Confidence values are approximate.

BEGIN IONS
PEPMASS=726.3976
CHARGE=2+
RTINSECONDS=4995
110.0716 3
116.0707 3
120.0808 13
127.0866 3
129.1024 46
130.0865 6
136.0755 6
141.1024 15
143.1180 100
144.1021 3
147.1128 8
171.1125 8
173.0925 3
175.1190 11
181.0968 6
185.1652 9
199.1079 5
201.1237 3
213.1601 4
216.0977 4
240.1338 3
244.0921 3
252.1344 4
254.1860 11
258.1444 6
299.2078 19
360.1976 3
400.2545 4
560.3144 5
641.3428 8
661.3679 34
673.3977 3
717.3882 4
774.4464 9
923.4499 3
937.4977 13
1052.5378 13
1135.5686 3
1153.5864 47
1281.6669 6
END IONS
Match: (+57.02)-IKTDYTLSIANR
Est. probability: 75%
Lower-ranked matches: none
Precursor neutral mass: 1450.781 Da
Peaks accounted for: 136.0755 is immonium Y, 143.1180 is a1, 171.1125 is b1, 175.1190 is y1, 201.1237 is internal-LS, 299.2078 is b2, 360.1976 is y3, 400.2545 is b3, 560.3144 is y5, 641.3428 is y11^2, 673.3977 is y6, 717.3882 is prec-H2O^2, 774.4464 is y7, 1052.5378 is y9, 1135.5686 is y10-H2O, 1153.5864 is y10, 1281.6669 is y11

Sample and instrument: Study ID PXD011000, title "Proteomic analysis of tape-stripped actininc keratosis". In terms of species, the sample is from Homo sapiens. The sample: material: skin stratum corneum (tape strip); clinical group: actinic keratosis lesion. Proteins were cut into peptides with trypsin. The spectra come from Q Exactive, and fragmentation was by HCD.